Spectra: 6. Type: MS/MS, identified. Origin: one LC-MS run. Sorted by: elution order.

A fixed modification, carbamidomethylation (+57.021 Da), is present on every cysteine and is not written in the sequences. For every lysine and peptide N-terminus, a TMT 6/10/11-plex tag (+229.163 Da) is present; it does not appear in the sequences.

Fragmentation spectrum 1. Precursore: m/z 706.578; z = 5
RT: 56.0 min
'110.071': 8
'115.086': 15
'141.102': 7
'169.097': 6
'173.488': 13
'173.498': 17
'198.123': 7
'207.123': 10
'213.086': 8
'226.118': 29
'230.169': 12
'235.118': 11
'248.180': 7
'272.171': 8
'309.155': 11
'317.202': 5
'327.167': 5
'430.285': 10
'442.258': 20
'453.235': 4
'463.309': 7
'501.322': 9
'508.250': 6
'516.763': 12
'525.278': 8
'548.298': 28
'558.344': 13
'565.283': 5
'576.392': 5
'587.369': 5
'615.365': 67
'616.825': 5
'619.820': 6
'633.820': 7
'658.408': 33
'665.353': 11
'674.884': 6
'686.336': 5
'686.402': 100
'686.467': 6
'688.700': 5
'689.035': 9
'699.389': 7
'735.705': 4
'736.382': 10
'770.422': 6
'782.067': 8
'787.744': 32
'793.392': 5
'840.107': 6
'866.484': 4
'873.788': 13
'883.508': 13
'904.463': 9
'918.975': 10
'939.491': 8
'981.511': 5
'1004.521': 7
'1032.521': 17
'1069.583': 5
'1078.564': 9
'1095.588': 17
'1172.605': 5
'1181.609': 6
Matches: {"SLAGGAPQTGVPAEARPGPQQPHPDLAAAERPR": "99%"}
PTMs: only the fixed ones
Intensity explained: 73%
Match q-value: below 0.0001
Stretches of unproven order: P7-G10, P12-E14, A15-R16, P17-Q21, P24-D25, A28-R31, P32-R33
Marked peaks:
'110.071': 8 Imm-H
'115.086': 15 none
'141.102': 7 int(AP-CO)
'169.097': 6 int(AP)
'173.488': 13 none
'173.498': 17 none
'198.123': 7 int(PQ-CO)
'207.123': 10 int(PH-CO)
'213.086': 8 int(PD)
'226.118': 29 int(PQ)
'230.169': 12 tag ion
'235.118': 11 int(PH)
'248.180': 7 none
'272.171': 8 y2
'309.155': 11 int(PQT-H2O)
'317.202': 5 b1
'327.167': 5 int(PQT)
'430.285': 10 b2
'442.258': 20 y8^2
'453.235': 4 none
'463.309': 7 none
'501.322': 9 b3
'508.250': 6 int(PGPQQ)
'516.763': 12 none
'525.278': 8 int(PAEAR)
'548.298': 28 y10^2
'558.344': 13 b4
'565.283': 5 none
'576.392': 5 none
'587.369': 5 a5
'615.365': 67 b5
'616.825': 5 y11^2
'619.820': 6 none
'633.820': 7 none
'658.408': 33 a6
'665.353': 11 y12^2
'674.884': 6 none
'686.336': 5 none
'686.402': 100 b6
'686.467': 6 none
'688.700': 5 y19^3
'689.035': 9 y19^3 isotope
'699.389': 7 y6
'735.705': 4 none
'736.382': 10 none
'770.422': 6 y7
'782.067': 8 none
'787.744': 32 y22^3
'793.392': 5 none
'840.107': 6 none
'866.484': 4 y8-NH3
'873.788': 13 none
'883.508': 13 y8
'904.463': 9 none
'918.975': 10 y17^2
'939.491': 8 none
'981.511': 5 y9-NH3
'1004.521': 7 none
'1032.521': 17 none
'1069.583': 5 b10
'1078.564': 9 y10-NH3
'1095.588': 17 y10
'1172.605': 5 y22-NH3^2
'1181.609': 6 none

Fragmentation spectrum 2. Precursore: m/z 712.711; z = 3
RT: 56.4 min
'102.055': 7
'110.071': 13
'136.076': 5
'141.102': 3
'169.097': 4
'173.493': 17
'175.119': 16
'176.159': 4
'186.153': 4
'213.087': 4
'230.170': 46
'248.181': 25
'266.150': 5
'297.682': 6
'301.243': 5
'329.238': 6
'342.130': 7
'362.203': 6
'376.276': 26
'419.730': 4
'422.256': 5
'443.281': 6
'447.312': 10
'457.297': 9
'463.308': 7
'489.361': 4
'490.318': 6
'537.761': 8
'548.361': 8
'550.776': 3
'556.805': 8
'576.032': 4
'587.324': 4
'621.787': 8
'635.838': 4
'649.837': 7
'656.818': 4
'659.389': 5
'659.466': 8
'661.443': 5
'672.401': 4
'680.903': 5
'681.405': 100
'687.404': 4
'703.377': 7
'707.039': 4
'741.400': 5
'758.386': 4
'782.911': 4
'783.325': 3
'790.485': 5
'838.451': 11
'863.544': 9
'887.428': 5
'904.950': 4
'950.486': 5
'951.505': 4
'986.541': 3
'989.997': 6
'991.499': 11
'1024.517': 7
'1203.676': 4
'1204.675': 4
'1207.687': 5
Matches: {"VNPFRPGDGEPPAAAGAQR": "90%"}
PTMs: only the fixed ones
Intensity explained: 25%
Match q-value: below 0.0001
Stretches of unproven order: P3-F4, P6-D8, G9-E10, P12-Q18
Marked peaks:
'102.055': 7 Imm-E
'110.071': 13 none
'136.076': 5 none
'141.102': 3 none
'169.097': 4 none
'173.493': 17 none
'175.119': 16 y1
'176.159': 4 none
'186.153': 4 none
'213.087': 4 none
'230.170': 46 tag ion
'248.181': 25 none
'266.150': 5 none
'297.682': 6 none
'301.243': 5 a1
'329.238': 6 b1
'342.130': 7 none
'362.203': 6 none
'376.276': 26 none
'419.730': 4 y9^2
'422.256': 5 b5^2
'443.281': 6 b2
'447.312': 10 none
'457.297': 9 none
'463.308': 7 none
'489.361': 4 none
'490.318': 6 none
'537.761': 8 none
'548.361': 8 none
'550.776': 3 none
'556.805': 8 b8^2
'576.032': 4 none
'587.324': 4 none
'621.787': 8 none
'635.838': 4 none
'649.837': 7 b10^2
'656.818': 4 none
'659.389': 5 none
'659.466': 8 none
'661.443': 5 none
'672.401': 4 none
'680.903': 5 none
'681.405': 100 none
'687.404': 4 b4
'703.377': 7 none
'707.039': 4 p-NH3^3
'741.400': 5 y8
'758.386': 4 none
'782.911': 4 none
'783.325': 3 none
'790.485': 5 none
'838.451': 11 y9
'863.544': 9 none
'887.428': 5 none
'904.950': 4 none
'950.486': 5 none
'951.505': 4 none
'986.541': 3 none
'989.997': 6 none
'991.499': 11 none
'1024.517': 7 y11
'1203.676': 4 none
'1204.675': 4 none
'1207.687': 5 none

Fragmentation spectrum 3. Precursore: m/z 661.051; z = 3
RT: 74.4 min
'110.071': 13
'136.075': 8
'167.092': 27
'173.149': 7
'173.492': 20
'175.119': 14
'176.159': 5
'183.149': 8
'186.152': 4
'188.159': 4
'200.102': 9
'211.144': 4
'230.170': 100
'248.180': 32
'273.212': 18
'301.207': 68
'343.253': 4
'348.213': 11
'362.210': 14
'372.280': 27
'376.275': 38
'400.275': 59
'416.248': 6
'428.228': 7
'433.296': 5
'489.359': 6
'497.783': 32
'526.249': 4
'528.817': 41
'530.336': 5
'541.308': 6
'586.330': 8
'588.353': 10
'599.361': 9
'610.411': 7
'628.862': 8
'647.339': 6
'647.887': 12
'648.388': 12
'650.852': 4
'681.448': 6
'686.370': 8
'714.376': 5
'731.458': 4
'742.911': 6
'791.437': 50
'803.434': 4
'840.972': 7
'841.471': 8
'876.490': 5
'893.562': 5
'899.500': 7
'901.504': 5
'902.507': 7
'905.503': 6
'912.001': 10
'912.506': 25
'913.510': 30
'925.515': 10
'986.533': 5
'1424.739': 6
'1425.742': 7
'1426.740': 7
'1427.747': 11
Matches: {"AVPLAEDYCKK": "99%"}
PTMs: only the fixed ones
Intensity explained: 54%
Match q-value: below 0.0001
Stretches of unproven order: C9-K10
Marked peaks:
'110.071': 13 none
'136.075': 8 Imm-Y
'167.092': 27 none
'173.149': 7 none
'173.492': 20 none
'175.119': 14 none
'176.159': 5 none
'183.149': 8 int(PL-CO)
'186.152': 4 none
'188.159': 4 none
'200.102': 9 none
'211.144': 4 int(PL)
'230.170': 100 tag ion
'248.180': 32 none
'273.212': 18 a1
'301.207': 68 b1
'343.253': 4 none
'348.213': 11 none
'362.210': 14 none
'372.280': 27 a2
'376.275': 38 y1
'400.275': 59 b2
'416.248': 6 none
'428.228': 7 none
'433.296': 5 none
'489.359': 6 none
'497.783': 32 none
'526.249': 4 int(PLAED)
'528.817': 41 y4^2
'530.336': 5 none
'541.308': 6 none
'586.330': 8 y5^2
'588.353': 10 none
'599.361': 9 none
'610.411': 7 b4
'628.862': 8 none
'647.339': 6 none
'647.887': 12 none
'648.388': 12 none
'650.852': 4 y6^2
'681.448': 6 b5
'686.370': 8 y7^2
'714.376': 5 none
'731.458': 4 none
'742.911': 6 y8^2
'791.437': 50 y9^2
'803.434': 4 b10^2
'840.972': 7 y10^2
'841.471': 8 y10^2 isotope
'876.490': 5 none
'893.562': 5 y3
'899.500': 7 none
'901.504': 5 none
'902.507': 7 none
'905.503': 6 none
'912.001': 10 none
'912.506': 25 none
'913.510': 30 none
'925.515': 10 b7
'986.533': 5 none
'1424.739': 6 none
'1425.742': 7 none
'1426.740': 7 none
'1427.747': 11 none

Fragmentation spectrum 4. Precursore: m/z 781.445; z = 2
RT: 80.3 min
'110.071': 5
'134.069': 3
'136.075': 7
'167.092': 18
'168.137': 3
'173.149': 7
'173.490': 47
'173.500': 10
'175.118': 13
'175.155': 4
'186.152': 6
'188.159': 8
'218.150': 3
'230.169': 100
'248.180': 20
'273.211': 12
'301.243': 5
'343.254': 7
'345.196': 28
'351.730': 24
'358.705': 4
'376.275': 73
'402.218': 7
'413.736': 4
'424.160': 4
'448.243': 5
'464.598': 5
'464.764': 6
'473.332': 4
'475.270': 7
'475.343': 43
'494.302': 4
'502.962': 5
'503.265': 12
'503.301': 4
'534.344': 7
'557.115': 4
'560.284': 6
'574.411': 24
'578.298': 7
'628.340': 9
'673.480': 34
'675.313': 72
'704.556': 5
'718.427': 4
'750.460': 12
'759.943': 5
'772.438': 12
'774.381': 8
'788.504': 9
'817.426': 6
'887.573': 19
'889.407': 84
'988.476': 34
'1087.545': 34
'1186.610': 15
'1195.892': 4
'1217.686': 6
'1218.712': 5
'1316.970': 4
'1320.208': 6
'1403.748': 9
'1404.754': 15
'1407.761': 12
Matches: {"DGTGDVDVVVK": "99%"}
PTMs: only the fixed ones
Intensity explained: 63%
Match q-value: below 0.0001
Stretches of unproven order: none
Marked peaks:
'110.071': 5 none
'134.069': 3 none
'136.075': 7 none
'167.092': 18 none
'168.137': 3 none
'173.149': 7 none
'173.490': 47 none
'173.500': 10 none
'175.118': 13 none
'175.155': 4 none
'186.152': 6 none
'188.159': 8 none
'218.150': 3 none
'230.169': 100 tag ion
'248.180': 20 none
'273.211': 12 none
'301.243': 5 none
'343.254': 7 none
'345.196': 28 b1
'351.730': 24 none
'358.705': 4 none
'376.275': 73 y1
'402.218': 7 b2
'413.736': 4 none
'424.160': 4 none
'448.243': 5 none
'464.598': 5 none
'464.764': 6 none
'473.332': 4 none
'475.270': 7 a3
'475.343': 43 y2
'494.302': 4 none
'502.962': 5 none
'503.265': 12 b3
'503.301': 4 none
'534.344': 7 none
'557.115': 4 none
'560.284': 6 b4
'574.411': 24 y3
'578.298': 7 none
'628.340': 9 none
'673.480': 34 y4
'675.313': 72 b5
'704.556': 5 none
'718.427': 4 none
'750.460': 12 none
'759.943': 5 none
'772.438': 12 p-H2O^2
'774.381': 8 b6
'788.504': 9 y5
'817.426': 6 none
'887.573': 19 y6
'889.407': 84 b7
'988.476': 34 b8
'1087.545': 34 b9
'1186.610': 15 b10
'1195.892': 4 none
'1217.686': 6 y10
'1218.712': 5 none
'1316.970': 4 none
'1320.208': 6 none
'1403.748': 9 none
'1404.754': 15 none
'1407.761': 12 none

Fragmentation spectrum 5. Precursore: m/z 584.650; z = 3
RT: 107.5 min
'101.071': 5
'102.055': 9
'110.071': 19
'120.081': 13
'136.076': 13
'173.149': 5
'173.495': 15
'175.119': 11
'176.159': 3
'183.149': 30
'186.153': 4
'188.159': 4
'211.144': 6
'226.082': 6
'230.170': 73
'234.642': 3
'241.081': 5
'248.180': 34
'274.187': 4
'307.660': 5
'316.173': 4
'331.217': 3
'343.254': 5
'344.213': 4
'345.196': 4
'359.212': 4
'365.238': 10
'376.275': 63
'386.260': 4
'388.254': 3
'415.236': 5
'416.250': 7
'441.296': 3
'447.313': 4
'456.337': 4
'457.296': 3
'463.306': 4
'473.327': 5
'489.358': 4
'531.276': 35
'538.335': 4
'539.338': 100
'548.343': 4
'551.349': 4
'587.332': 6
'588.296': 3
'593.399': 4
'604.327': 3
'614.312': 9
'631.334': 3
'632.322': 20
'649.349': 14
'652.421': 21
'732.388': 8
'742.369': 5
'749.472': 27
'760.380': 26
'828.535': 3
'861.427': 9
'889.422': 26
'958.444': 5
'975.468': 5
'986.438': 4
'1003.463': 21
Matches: {"WDTQENPIYK": "99%"}
PTMs: only the fixed ones
Intensity explained: 68%
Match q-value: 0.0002
Stretches of unproven order: none
Marked peaks:
'101.071': 5 Imm-Q
'102.055': 9 Imm-E
'110.071': 19 none
'120.081': 13 none
'136.076': 13 Imm-Y
'173.149': 5 none
'173.495': 15 none
'175.119': 11 none
'176.159': 3 none
'183.149': 30 int(PI-CO)
'186.153': 4 none
'188.159': 4 none
'211.144': 6 int(PI)
'226.082': 6 none
'230.170': 73 tag ion
'234.642': 3 none
'241.081': 5 none
'248.180': 34 none
'274.187': 4 none
'307.660': 5 none
'316.173': 4 none
'331.217': 3 none
'343.254': 5 none
'344.213': 4 none
'345.196': 4 none
'359.212': 4 none
'365.238': 10 none
'376.275': 63 y1
'386.260': 4 none
'388.254': 3 a1
'415.236': 5 none
'416.250': 7 b1
'441.296': 3 none
'447.313': 4 none
'456.337': 4 none
'457.296': 3 none
'463.306': 4 none
'473.327': 5 none
'489.358': 4 none
'531.276': 35 b2
'538.335': 4 none
'539.338': 100 y2
'548.343': 4 none
'551.349': 4 none
'587.332': 6 none
'588.296': 3 none
'593.399': 4 none
'604.327': 3 a3
'614.312': 9 b3-H2O
'631.334': 3 none
'632.322': 20 b3
'649.349': 14 none
'652.421': 21 y3
'732.388': 8 a4
'742.369': 5 b4-H2O
'749.472': 27 y4
'760.380': 26 b4
'828.535': 3 none
'861.427': 9 a5
'889.422': 26 b5
'958.444': 5 none
'975.468': 5 a6
'986.438': 4 b6-NH3
'1003.463': 21 b6

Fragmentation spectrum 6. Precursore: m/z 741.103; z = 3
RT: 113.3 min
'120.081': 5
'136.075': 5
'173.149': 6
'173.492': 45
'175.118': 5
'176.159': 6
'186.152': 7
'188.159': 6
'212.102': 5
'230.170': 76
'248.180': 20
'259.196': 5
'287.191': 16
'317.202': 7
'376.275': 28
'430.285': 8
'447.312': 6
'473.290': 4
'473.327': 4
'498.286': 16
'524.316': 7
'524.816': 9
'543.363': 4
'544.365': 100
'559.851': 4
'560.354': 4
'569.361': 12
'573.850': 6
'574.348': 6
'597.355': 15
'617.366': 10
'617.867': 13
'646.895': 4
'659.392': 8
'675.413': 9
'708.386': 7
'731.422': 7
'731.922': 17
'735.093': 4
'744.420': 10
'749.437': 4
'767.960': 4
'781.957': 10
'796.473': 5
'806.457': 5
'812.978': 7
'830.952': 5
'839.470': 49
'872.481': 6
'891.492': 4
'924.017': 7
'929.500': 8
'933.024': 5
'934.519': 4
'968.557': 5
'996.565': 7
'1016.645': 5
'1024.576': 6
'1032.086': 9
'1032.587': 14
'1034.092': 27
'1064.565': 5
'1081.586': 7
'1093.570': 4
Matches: {"GPNVFQGYLKDPAK": "99%"}
PTMs: only the fixed ones
Intensity explained: 57%
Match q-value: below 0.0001
Stretches of unproven order: P2-N3, Y8-L9
Marked peaks:
'120.081': 5 Imm-F
'136.075': 5 Imm-Y
'173.149': 6 none
'173.492': 45 none
'175.118': 5 none
'176.159': 6 none
'186.152': 7 none
'188.159': 6 none
'212.102': 5 int(PN)
'230.170': 76 tag ion
'248.180': 20 none
'259.196': 5 a1
'287.191': 16 b1
'317.202': 7 none
'376.275': 28 y1
'430.285': 8 y2-NH3
'447.312': 6 y2
'473.290': 4 int(KD)
'473.327': 4 none
'498.286': 16 b3
'524.316': 7 none
'524.816': 9 none
'543.363': 4 none
'544.365': 100 y3
'559.851': 4 none
'560.354': 4 none
'569.361': 12 a4
'573.850': 6 none
'574.348': 6 none
'597.355': 15 b4
'617.366': 10 none
'617.867': 13 none
'646.895': 4 y7^2
'659.392': 8 y4
'675.413': 9 y8^2
'708.386': 7 none
'731.422': 7 none
'731.922': 17 none
'735.093': 4 p-H2O^3
'744.420': 10 b5
'749.437': 4 int(YLKD)
'767.960': 4 none
'781.957': 10 b10^2
'796.473': 5 none
'806.457': 5 none
'812.978': 7 y10^2
'830.952': 5 b11-NH3^2
'839.470': 49 b11^2
'872.481': 6 b6
'891.492': 4 none
'924.017': 7 none
'929.500': 8 b7
'933.024': 5 none
'934.519': 4 none
'968.557': 5 none
'996.565': 7 none
'1016.645': 5 y5
'1024.576': 6 none
'1032.086': 9 none
'1032.587': 14 none
'1034.092': 27 none
'1064.565': 5 none
'1081.586': 7 none
'1093.570': 4 none

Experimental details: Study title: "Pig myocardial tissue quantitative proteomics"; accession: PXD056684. Taxonomy: Sus scrofa domesticus. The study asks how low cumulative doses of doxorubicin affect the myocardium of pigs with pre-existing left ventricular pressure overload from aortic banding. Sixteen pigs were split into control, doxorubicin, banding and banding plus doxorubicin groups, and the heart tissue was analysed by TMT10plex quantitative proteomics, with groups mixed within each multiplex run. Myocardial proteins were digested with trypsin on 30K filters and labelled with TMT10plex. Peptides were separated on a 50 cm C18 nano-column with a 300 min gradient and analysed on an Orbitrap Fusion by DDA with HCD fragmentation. Sample conditions: strain: Large White; material: myocardial tissue. Cleaved with trypsin. Instrument: Orbitrap Fusion, HCD.